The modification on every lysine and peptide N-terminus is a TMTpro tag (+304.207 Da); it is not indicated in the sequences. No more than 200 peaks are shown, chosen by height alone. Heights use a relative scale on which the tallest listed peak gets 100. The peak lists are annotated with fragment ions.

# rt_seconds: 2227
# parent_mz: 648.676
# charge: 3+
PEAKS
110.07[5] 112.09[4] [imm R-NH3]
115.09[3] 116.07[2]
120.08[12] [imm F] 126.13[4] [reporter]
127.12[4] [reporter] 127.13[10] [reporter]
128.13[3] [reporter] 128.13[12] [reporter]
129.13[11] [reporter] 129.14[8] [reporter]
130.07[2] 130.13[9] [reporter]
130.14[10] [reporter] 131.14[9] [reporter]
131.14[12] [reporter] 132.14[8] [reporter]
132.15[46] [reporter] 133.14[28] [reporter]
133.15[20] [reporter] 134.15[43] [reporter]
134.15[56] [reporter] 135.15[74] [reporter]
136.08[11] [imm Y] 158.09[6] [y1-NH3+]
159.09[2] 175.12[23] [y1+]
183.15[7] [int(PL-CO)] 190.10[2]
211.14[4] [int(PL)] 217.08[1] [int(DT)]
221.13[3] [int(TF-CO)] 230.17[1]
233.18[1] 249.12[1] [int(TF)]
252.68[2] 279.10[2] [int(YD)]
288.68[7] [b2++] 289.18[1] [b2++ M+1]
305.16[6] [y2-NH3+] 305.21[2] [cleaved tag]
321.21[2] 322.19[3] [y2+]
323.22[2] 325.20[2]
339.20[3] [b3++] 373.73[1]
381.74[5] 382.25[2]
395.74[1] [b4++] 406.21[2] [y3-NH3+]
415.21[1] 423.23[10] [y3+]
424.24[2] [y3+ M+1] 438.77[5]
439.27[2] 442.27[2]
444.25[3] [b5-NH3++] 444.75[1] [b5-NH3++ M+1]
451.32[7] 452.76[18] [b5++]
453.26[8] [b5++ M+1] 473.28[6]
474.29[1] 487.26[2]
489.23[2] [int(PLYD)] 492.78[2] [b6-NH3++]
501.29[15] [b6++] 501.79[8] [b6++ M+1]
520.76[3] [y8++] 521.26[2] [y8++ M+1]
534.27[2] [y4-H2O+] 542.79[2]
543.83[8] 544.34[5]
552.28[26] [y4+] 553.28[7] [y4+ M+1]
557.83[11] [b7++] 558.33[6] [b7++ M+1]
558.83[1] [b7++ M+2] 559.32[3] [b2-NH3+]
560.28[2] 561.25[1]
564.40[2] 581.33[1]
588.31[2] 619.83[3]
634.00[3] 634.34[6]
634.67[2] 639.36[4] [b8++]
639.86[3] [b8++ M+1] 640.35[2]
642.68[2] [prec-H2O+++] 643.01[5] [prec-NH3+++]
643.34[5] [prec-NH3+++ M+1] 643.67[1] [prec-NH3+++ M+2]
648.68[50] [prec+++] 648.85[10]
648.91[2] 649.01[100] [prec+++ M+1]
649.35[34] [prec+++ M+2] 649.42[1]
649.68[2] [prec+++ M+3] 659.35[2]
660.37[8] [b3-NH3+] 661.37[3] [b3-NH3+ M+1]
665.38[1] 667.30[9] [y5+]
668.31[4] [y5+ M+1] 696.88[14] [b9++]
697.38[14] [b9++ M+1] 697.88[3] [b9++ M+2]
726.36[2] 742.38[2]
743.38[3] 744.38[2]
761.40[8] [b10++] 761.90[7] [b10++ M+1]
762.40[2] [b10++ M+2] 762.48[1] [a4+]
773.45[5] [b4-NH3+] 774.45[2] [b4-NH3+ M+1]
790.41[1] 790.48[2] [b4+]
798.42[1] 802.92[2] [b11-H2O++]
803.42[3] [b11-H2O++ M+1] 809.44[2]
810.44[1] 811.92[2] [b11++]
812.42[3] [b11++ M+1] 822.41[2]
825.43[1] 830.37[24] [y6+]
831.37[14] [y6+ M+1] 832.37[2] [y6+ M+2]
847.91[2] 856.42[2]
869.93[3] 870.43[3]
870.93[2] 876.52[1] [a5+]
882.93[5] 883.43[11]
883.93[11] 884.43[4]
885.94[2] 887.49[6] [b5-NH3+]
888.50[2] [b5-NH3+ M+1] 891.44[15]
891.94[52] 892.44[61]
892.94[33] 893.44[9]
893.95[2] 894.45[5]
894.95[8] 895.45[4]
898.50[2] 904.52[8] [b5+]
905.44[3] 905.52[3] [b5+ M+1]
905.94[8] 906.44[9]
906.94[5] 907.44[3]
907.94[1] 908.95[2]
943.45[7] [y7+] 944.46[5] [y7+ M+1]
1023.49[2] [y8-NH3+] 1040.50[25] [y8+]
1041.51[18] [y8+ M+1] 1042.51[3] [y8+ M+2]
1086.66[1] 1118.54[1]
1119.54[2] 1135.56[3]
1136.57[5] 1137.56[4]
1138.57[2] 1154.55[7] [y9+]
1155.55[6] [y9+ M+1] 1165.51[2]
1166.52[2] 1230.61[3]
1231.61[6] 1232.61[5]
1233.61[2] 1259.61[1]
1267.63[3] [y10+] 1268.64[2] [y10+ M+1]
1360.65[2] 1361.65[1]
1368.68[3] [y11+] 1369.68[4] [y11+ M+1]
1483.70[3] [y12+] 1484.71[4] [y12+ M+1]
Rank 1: RDTINPLYDETFR
How sure: confident, 99%
Formula: C80[13C]7H135N21[15N]2O27 | Monoisotopic mass: 1943.0073 Da | Cleavages seen: 12 of 12 | Order taken from the database: none

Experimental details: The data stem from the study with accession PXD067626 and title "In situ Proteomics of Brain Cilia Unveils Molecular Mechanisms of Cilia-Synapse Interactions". Species sampled: Mus musculus. Experimental condition: extract: streptavidin-enriched biotinylated proteins; fraction: fraction 4. Cleaved with trypsin. Note that fragmentation was by HCD.